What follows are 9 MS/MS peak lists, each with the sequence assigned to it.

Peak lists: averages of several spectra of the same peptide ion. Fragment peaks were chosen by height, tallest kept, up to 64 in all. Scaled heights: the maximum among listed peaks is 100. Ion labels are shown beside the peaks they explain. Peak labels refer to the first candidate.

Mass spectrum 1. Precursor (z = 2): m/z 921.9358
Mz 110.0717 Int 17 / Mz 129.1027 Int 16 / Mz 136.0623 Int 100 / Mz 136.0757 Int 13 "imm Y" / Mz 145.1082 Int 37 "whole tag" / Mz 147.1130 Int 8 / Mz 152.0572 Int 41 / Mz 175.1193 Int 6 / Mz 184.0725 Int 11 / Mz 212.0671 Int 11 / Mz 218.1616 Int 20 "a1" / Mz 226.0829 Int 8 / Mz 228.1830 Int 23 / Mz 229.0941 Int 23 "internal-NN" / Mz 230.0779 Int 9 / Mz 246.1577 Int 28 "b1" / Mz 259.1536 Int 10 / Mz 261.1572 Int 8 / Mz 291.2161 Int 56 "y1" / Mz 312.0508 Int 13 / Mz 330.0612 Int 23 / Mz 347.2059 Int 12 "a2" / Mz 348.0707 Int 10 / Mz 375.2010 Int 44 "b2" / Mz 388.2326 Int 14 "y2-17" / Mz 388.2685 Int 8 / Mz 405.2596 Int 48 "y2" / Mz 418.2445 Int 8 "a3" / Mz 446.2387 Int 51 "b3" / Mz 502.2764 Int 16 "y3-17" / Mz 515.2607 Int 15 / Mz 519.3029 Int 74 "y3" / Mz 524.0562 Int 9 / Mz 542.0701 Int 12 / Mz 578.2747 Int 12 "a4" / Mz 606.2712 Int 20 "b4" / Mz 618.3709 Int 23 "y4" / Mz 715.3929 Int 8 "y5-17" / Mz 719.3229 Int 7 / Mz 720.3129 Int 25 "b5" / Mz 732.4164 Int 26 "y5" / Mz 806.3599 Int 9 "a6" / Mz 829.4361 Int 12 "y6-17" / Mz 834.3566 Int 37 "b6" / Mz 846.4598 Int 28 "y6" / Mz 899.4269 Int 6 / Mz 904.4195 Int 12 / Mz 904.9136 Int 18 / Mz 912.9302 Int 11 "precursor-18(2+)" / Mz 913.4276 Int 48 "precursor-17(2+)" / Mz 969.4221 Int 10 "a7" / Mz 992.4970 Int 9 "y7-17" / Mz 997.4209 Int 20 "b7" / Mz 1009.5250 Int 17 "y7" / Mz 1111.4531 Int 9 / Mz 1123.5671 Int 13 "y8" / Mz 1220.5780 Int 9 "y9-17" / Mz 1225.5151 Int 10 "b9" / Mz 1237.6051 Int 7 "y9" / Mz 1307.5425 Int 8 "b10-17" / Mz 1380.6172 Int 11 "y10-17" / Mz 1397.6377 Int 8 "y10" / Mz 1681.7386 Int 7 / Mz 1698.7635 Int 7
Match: [+144.1021]-TEAC[+57.0215]NNYNNVNNK[+144.1021]
Match probability: 0.99
Intensity explained: 66%
Residues whose order the peaks leave open: none

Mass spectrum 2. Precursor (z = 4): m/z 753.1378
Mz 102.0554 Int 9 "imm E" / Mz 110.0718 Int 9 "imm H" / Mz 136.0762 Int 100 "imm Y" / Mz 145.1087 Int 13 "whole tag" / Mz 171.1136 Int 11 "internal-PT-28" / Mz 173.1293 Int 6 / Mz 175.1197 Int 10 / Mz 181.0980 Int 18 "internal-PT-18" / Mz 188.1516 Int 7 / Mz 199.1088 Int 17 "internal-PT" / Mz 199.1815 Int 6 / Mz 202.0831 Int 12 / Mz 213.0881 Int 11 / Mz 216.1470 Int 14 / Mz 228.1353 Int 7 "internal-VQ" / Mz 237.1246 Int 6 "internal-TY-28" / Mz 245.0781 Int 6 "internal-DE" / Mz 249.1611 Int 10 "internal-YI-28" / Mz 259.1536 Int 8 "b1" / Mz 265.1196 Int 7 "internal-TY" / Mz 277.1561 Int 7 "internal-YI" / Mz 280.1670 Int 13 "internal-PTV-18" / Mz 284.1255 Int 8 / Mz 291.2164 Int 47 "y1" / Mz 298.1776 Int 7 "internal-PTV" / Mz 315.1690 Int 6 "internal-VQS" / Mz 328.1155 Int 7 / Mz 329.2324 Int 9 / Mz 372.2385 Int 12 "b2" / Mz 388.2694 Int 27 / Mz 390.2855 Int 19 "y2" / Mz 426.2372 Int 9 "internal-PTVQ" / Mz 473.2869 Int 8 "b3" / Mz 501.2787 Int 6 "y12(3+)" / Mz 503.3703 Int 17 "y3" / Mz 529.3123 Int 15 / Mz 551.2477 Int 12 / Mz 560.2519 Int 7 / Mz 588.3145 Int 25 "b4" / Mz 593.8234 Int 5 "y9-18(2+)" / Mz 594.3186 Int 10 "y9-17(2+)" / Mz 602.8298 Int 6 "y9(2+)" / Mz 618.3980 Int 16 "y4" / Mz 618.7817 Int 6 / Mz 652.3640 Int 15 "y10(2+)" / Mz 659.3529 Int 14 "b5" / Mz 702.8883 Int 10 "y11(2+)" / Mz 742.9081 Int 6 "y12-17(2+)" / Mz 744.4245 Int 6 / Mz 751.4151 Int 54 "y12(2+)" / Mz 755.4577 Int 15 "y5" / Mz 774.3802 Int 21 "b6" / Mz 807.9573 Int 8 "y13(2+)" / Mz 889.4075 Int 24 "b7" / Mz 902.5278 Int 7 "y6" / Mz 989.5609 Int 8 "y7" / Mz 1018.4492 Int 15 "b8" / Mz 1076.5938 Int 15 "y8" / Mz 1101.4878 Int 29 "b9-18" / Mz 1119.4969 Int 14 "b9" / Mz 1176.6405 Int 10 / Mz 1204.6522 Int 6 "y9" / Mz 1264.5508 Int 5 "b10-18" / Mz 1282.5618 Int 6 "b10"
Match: [+144.1021]-NITDADDETYIIPTVQSSFHDIVK[+144.1021]
Match probability: 0.99
Intensity explained: 80%
Residues whose order the peaks leave open: none

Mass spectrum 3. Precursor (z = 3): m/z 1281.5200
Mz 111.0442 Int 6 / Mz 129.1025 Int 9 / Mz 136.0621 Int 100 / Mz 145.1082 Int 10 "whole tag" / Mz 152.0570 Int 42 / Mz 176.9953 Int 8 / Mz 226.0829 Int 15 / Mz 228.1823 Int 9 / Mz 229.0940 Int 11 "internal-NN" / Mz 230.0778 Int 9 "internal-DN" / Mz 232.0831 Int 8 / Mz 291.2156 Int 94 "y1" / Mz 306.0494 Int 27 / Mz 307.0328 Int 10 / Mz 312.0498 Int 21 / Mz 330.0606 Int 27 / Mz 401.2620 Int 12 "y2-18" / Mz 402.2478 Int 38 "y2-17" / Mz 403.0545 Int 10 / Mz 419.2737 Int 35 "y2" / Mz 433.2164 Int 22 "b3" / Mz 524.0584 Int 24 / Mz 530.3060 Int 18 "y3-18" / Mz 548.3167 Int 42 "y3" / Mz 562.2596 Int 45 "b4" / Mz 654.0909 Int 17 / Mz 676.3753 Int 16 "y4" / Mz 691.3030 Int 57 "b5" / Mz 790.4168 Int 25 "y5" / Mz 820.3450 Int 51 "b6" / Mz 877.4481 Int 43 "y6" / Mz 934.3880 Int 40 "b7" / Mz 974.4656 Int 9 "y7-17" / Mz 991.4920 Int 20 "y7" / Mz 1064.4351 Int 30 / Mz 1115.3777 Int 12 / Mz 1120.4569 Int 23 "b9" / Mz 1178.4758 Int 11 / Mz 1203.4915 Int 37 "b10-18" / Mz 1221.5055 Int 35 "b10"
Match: [+144.1021]-SSNEEENEGTPADNEDENDDSNNSNNSNQEQK[+144.1021]
Match probability: 0.90
Intensity explained: 64%
Residues whose order the peaks leave open: S1-N3, E8-G9, P11-N25

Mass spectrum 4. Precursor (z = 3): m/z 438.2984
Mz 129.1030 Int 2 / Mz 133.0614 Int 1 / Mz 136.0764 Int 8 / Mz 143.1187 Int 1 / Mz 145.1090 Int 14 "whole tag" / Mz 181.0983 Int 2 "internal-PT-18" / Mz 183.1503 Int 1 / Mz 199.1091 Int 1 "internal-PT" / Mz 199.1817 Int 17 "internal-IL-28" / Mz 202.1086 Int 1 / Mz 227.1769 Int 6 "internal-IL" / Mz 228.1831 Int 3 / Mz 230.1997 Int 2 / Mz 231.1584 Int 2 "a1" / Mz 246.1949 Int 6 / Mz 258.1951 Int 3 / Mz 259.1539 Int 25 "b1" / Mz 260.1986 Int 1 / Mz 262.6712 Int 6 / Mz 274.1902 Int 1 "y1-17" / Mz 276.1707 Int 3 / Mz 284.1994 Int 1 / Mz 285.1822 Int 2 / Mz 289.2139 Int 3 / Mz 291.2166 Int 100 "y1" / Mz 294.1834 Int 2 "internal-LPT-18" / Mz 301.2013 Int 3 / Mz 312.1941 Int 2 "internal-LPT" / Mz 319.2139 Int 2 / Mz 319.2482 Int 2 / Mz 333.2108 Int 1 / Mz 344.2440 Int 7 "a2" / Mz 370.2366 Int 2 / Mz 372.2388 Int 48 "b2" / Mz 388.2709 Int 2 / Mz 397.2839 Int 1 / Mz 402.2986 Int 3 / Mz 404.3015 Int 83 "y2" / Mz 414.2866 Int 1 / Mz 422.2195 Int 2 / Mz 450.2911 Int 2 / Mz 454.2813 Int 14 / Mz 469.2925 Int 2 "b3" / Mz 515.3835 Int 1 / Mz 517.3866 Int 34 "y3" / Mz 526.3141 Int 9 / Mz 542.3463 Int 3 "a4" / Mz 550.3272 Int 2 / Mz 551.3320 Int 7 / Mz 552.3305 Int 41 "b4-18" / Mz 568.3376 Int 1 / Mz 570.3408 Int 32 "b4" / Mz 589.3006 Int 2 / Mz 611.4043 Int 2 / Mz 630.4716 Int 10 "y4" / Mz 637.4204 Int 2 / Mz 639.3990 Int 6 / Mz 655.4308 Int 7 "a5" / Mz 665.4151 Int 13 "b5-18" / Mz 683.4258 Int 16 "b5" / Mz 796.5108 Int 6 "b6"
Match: [+144.1021]-NLPTILLLK[+144.1021]
Match probability: 0.99
Intensity explained: 81%
Residues whose order the peaks leave open: none

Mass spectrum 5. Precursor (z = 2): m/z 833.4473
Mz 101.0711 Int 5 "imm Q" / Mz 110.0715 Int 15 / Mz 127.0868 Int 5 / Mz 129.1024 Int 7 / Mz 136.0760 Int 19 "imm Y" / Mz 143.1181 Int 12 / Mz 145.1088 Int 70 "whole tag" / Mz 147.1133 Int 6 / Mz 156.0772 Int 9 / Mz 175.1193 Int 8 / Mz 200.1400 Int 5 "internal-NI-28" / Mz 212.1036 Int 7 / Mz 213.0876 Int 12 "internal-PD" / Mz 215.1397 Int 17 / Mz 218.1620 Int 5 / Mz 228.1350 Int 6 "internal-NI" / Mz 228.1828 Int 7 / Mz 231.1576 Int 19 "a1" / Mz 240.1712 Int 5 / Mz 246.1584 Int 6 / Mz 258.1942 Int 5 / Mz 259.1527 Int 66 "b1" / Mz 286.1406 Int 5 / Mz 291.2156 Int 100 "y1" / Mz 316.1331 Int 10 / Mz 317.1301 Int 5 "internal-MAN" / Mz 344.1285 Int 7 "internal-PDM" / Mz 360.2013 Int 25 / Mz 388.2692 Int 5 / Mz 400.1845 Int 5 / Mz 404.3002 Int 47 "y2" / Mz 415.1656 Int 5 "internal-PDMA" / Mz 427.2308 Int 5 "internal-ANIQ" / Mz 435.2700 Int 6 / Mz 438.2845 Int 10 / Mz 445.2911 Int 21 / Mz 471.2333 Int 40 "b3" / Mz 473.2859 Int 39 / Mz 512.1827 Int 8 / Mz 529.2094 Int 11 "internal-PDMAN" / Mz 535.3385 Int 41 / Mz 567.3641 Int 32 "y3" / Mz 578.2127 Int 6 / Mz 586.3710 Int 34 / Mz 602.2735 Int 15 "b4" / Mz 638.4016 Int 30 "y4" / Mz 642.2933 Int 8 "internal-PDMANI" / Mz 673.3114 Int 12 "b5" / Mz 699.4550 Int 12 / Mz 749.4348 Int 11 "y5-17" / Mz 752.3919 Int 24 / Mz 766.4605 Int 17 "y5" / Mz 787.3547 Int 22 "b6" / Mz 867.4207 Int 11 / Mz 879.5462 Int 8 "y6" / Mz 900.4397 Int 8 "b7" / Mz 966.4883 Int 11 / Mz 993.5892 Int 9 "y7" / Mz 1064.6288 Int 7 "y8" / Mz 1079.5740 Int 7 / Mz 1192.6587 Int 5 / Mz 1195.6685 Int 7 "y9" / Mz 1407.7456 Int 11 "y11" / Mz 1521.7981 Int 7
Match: [+144.1021]-NPDMANIQAYLK[+144.1021]
Match probability: 0.99
Intensity explained: 60%
Residues whose order the peaks leave open: P2-D3

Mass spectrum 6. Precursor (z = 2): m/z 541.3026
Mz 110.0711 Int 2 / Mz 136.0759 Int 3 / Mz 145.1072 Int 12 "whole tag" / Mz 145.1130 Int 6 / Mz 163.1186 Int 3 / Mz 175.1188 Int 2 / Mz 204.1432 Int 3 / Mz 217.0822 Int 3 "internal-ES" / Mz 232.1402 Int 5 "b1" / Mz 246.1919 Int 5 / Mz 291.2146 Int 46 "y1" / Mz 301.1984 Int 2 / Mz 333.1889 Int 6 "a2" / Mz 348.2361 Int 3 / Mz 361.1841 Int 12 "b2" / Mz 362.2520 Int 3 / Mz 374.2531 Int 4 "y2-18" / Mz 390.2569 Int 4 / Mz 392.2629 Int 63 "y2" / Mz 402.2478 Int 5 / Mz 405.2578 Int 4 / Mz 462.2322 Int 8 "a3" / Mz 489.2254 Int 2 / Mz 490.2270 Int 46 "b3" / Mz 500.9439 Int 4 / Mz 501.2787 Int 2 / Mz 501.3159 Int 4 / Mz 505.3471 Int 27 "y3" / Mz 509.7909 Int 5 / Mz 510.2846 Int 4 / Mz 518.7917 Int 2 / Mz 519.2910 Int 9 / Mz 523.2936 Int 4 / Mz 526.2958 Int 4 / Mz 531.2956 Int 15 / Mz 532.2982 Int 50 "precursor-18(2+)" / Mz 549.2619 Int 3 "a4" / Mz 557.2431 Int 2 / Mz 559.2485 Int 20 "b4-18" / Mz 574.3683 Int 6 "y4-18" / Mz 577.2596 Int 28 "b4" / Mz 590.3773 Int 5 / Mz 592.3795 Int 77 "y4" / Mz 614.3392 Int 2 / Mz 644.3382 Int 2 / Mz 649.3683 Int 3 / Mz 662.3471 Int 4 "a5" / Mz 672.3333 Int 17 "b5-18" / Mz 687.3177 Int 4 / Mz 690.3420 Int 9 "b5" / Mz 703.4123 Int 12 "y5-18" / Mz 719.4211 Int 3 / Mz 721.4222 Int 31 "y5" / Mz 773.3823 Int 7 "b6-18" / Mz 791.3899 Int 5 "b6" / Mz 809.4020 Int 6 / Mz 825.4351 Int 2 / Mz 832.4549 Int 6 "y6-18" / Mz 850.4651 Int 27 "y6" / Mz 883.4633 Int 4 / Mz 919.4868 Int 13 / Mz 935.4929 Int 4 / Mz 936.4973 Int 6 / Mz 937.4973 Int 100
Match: [+144.1021]-SEESLTK[+144.1021]
Match probability: 0.99
Intensity explained: 68%
Residues whose order the peaks leave open: none

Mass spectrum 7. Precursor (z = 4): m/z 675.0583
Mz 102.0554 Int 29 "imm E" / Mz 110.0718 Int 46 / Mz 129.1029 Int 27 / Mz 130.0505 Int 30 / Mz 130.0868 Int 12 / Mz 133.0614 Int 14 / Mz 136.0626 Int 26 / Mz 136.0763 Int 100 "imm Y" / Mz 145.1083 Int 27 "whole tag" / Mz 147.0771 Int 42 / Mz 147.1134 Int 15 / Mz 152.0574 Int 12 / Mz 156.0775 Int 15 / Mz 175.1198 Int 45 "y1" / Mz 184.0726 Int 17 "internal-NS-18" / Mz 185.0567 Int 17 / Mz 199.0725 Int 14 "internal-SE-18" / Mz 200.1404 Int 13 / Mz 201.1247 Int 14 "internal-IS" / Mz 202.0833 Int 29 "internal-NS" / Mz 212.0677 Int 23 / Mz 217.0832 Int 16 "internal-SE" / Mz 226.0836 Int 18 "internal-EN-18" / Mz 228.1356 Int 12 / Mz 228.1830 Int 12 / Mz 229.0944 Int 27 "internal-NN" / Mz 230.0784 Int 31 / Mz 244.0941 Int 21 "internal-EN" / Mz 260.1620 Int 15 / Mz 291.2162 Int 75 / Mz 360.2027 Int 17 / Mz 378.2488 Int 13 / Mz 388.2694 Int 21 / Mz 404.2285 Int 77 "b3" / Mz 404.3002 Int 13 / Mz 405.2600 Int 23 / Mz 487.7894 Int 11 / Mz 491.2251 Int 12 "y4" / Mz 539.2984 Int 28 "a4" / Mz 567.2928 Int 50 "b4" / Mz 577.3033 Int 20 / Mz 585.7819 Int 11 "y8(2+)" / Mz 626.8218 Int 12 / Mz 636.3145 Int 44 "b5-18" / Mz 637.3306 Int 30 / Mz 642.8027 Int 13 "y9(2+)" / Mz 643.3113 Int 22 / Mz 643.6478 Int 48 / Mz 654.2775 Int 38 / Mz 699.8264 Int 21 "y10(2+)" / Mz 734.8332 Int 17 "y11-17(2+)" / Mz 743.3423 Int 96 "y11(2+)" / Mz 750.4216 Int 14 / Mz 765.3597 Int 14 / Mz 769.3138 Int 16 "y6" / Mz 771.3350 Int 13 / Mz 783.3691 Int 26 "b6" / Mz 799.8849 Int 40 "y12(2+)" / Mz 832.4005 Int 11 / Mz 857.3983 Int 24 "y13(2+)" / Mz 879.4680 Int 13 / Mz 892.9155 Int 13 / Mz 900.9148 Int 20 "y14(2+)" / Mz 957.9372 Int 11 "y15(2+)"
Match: [+144.1021]-STAYSENSDISNNK[+144.1021]EDYNSDR
Match probability: 0.99
Intensity explained: 53%
Residues whose order the peaks leave open: S1-A3, S5-E6, K14-E15, D16-Y17, N18-D20

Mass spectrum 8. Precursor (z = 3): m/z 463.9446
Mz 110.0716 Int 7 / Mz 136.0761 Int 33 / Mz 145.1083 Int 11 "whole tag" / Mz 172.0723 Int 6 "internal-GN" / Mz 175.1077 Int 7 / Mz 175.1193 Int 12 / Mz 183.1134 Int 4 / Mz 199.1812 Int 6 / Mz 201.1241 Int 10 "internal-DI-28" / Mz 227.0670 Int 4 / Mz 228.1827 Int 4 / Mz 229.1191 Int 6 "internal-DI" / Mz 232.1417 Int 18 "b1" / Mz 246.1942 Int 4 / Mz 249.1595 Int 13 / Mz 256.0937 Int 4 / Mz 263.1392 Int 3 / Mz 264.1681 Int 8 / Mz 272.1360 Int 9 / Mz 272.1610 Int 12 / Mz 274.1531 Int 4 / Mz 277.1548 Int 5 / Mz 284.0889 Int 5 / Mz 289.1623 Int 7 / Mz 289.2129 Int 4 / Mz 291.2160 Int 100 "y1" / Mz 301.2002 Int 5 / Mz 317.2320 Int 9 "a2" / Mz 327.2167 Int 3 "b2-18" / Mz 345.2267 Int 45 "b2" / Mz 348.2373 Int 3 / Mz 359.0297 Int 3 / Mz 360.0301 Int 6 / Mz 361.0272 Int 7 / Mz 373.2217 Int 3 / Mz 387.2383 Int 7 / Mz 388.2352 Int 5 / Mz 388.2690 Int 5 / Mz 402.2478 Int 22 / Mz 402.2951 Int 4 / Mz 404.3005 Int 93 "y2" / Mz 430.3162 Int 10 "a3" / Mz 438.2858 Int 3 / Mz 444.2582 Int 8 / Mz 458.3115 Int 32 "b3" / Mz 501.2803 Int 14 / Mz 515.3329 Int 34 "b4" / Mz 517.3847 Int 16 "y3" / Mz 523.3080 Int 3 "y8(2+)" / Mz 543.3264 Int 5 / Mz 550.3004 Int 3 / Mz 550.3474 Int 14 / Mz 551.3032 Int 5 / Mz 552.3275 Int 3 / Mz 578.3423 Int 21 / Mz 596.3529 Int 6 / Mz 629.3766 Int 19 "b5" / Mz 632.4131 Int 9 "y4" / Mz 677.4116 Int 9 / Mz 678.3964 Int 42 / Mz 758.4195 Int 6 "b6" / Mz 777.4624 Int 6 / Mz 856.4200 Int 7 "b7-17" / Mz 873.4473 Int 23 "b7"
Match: [+144.1021]-SIIGNEDIIK[+144.1021]
Match probability: 0.99
Intensity explained: 56%
Residues whose order the peaks leave open: none

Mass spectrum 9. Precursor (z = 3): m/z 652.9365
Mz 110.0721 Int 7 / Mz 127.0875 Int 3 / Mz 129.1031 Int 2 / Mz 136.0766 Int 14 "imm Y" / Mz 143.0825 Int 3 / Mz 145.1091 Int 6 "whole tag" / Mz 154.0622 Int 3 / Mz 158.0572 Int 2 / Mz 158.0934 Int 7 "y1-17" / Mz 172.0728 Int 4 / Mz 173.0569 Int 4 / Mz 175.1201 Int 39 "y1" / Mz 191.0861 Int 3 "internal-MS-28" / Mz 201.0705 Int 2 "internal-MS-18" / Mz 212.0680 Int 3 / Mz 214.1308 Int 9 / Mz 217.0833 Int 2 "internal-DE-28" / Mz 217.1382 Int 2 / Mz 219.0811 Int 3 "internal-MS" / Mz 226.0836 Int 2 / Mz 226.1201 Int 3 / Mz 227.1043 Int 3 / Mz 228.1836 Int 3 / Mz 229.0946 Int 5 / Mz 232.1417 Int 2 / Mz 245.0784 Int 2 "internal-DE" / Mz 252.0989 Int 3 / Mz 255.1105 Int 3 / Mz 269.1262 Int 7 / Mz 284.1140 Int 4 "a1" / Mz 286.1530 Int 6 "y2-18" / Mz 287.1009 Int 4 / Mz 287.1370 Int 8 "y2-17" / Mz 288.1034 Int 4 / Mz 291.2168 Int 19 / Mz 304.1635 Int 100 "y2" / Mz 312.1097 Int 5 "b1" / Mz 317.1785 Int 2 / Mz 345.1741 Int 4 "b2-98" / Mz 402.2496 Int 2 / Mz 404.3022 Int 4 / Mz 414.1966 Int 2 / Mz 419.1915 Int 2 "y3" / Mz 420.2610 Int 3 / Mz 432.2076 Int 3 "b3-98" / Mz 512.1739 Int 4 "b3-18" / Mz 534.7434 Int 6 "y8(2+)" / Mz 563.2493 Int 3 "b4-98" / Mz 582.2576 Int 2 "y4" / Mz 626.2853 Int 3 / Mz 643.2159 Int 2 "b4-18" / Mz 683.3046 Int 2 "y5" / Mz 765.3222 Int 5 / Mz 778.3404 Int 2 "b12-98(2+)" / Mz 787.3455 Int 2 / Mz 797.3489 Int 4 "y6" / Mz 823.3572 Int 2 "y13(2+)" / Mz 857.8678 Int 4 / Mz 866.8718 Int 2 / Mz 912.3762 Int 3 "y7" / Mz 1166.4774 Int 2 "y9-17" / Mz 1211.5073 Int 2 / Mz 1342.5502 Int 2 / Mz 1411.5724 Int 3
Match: [+144.1021]-S[+79.9663]MSMIDRDNTYDER
Match probability: 0.98
Intensity explained: 64%
Residues whose order the peaks leave open: M2-D6

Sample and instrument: The sample was sourced from Plasmodium falciparum. Fragmentation type: HCD.